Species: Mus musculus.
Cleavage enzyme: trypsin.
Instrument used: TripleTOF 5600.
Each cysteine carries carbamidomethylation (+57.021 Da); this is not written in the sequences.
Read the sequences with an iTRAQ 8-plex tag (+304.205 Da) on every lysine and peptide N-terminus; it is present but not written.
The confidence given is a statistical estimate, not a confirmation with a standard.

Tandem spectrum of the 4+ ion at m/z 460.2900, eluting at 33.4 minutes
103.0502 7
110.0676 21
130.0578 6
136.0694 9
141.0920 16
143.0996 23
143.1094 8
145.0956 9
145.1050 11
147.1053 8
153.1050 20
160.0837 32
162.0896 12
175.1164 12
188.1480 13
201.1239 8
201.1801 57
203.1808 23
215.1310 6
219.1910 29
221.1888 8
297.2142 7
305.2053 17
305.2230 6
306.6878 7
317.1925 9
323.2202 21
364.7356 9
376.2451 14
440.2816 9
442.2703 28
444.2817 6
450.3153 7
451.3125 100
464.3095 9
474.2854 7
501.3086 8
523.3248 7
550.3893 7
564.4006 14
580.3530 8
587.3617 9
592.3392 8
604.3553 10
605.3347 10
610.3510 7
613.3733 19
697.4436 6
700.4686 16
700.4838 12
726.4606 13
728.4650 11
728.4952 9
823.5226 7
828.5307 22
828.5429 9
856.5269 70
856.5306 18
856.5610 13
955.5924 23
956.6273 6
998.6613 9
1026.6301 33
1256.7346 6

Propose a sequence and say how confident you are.
RGPLQVAFTIK (secure, 99%)

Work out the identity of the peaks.
364.74 → b4++
442.27 → y5++
451.31 → y1+
501.31 → b2-NH3+
564.40 → y2+
587.36 → b8++
700.47 → a4+
728.47 → b4+
828.53 → a5+
856.53 → b5+
955.59 → b6+
1026.63 → b7+
1256.73 → b9-H2O+

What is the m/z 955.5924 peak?
You are looking at b6+ at m/z 955.5924, which corresponds to the first 6 residues (RGPLQV), charge 1+.

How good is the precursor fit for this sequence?
Calculated m/z 460.2923 implies an error of -4.9 ppm.

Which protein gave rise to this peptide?
NADPH:adrenodoxin oxidoreductase, mitochondrial (Fdxr, Q61578), residues 232 to 242.

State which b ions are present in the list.
b4, b5, b6, b7 and b8.